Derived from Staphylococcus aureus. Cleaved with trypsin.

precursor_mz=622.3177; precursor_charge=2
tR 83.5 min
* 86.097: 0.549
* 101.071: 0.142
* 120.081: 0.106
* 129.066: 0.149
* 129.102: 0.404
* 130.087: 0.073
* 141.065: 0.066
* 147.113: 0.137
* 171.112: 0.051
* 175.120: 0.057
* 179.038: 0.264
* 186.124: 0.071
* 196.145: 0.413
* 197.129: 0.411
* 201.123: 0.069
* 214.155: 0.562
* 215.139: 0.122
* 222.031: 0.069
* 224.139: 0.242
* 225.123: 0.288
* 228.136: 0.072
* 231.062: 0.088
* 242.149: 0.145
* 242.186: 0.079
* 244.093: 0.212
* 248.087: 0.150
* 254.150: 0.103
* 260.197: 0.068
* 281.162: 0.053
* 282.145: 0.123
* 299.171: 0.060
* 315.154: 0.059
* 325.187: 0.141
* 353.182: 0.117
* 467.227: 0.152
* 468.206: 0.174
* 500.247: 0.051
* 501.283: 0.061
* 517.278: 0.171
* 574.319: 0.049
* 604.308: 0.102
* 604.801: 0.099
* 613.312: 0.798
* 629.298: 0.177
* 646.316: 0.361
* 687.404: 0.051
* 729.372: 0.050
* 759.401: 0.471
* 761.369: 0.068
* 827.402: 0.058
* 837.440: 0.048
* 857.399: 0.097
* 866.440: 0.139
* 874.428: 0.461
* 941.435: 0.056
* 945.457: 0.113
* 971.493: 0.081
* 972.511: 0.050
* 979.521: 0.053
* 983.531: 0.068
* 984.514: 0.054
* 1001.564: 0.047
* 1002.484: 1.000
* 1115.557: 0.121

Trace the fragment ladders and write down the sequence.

Precursor at m/z 622.3177 and 2+, hence neutral mass 1242.621 Da.

From a start of water plus a proton (19.018), the y ions read from the C-terminal end:
y2 248.087: +229.069 = possibly D + N
y4 517.278: +269.191 = possibly L/I + R
y5 646.316: +129.038 = E
y6 759.401: +113.085 = L/I
y7 874.428: +115.027 = D
y8 945.457: +71.029 = A
y9 1002.484: +57.027 = G
y10 1115.557: +113.073 = L/I
Last y ion to MH+: 128.07 = Q

Reading from the N-terminal end, the b series starts at a proton (1.007):
b2 242.149: +241.142 = possibly L/I + Q
b3 299.171: +57.022 = G

Combined: QLGADLE<269.191><229.069>. These steps give only the mass of each gap. Each L may be isoleucine.

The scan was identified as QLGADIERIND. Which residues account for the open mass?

The gap of 269.191 is RI, calculated 269.185.
The gap of 229.069 is ND, calculated 229.070.
Whole peptide: calculated 1242.620 Da, measured 1242.621.

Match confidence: firm
Peak annotations: Imm-L/I at 86.097, a_1 at 101.071, GA internal at 129.066, LG internal at 171.112, a_2 at 214.155, b_2-H2O at 224.139, b_2-NH3 at 225.123, IN internal at 228.136, y_2-NH3 at 231.062, b_2 at 242.149, GAD internal at 244.093, y_2 at 248.087, b_3-H2O at 281.162, b_3-NH3 at 282.145, b_3 at 299.171, b_4-NH3 at 353.182, b_5-H2O at 467.227, b_5-NH3 at 468.206, y_4-NH3 at 500.247, y_4 at 517.278, p-H2O^2 at 613.312, y_5 at 646.316, y_6 at 759.401, y_7-NH3 at 857.399, b_8-NH3 at 866.440, y_7 at 874.428, y_8 at 945.457, b_9-NH3 at 979.521, y_9 at 1002.484, y_10 at 1115.557